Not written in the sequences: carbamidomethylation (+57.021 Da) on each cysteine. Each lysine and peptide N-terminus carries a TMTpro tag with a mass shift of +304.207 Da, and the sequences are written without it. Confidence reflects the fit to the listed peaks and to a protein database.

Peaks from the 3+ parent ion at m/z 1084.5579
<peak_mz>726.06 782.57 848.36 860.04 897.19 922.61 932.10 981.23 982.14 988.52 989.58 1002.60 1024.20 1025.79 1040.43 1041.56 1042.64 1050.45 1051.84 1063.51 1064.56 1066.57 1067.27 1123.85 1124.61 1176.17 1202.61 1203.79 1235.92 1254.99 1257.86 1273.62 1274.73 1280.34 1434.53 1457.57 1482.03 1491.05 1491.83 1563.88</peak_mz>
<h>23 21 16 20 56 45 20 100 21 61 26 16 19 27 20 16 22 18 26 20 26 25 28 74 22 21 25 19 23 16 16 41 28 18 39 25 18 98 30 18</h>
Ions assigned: 988.52 y8, 1202.61 y10, 1273.62 y11, 1064.56 b7, 1563.88 b11, 897.19 b13++, 1025.79 b16++, 1254.99 b20++, 1434.53 b23++, 1491.05 b24++, 981.23 b15-H2O++, 1067.27 b17-H2O++, 1123.85 b18-H2O++, 1482.03 b24-H2O++, 989.58 y8 13C, 1203.79 y10 13C, 1274.73 y11 13C
Assignment: VM[+15.9949]VDSLVEQEIQTSVATLDETEELPR
Estimated probability: 60%
Also possible: another sequence or form, 40%
Measured neutral mass: 3250.652 Da

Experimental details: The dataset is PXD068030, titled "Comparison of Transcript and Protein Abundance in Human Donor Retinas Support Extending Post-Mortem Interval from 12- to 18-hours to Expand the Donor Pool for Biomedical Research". Sample origin: Homo sapiens. Sample conditions: material: retina (macular punch inferior to fovea); mixed in multiplex: post-mortem interval 12 h and 18 h, 7 donors; fraction: high pH fraction 20% acetonitrile. The digesting enzyme was trypsin. Which instrument and fragmentation? Orbitrap Eclipse and CID. Fragments were measured at unit resolution, so match them within 0.5 m/z.